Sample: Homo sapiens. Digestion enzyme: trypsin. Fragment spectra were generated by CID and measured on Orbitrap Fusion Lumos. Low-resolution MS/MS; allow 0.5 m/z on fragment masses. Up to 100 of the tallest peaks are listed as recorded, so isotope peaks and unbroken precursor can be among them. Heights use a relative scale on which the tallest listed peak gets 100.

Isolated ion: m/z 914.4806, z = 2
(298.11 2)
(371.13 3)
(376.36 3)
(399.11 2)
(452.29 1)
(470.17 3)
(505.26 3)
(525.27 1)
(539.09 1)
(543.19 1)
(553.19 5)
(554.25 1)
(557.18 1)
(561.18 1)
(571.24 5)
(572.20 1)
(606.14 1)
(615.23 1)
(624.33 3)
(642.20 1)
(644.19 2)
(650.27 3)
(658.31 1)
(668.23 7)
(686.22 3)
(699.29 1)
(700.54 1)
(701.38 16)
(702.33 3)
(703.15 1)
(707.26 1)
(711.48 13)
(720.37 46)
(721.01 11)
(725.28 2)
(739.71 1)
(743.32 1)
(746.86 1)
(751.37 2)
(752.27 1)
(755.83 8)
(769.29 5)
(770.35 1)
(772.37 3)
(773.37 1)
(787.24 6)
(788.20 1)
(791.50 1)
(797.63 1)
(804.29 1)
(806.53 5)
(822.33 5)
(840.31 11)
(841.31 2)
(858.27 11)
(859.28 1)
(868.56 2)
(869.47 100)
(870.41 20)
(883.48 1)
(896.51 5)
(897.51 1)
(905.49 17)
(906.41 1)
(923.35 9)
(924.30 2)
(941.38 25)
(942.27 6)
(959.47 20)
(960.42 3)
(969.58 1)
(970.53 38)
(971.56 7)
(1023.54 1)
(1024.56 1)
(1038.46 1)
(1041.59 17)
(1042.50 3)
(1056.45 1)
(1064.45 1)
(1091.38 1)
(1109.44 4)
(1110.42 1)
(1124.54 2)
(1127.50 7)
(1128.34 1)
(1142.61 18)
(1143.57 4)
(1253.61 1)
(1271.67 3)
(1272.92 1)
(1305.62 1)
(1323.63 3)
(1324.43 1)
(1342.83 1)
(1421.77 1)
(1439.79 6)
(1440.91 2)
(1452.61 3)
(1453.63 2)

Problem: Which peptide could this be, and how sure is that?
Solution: SETAPAETATPAPVEK(tmt) (almost certain, 99%)

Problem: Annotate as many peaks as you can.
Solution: y6 (869.47) | y12++ (720.37) | y7 (970.53) | b10-H2O (941.38) | y6 isotope (870.41) | b10 (959.47) | y9 (1142.61) | p-H2O++ (905.49) | y8 (1041.59) | y4 (701.38) | y12-H2O++ (711.48) | b9-H2O (840.31) | b9 (858.27) | y13++ (755.83) | b12 (1127.50) | y7 isotope (971.56) | b7-H2O (668.23) | y12 (1439.79) | b8 (787.24) | b10-H2O isotope (942.27) | b8-H2O (769.29) | y14++ (806.53) | y9 isotope (1143.57) | b12-H2O (1109.44) | y4 isotope (702.33) | b7 (686.22) | y10 (1271.67) | y1 (376.36) | y5 (772.37) | b10 isotope (960.42) | y2 (505.26) | b4-H2O (371.13) | b15 (1452.61) | b14 (1323.63) | y8 isotope (1042.50) | y12 isotope (1440.91) | b15 isotope (1453.63) | b9-H2O isotope (841.31) | b12 isotope (1128.34) | y5 isotope (773.37) | b14 isotope (1324.43) | b12-H2O isotope (1110.42) | b9 isotope (859.28) | b8-H2O isotope (770.35) | b8 isotope (788.20)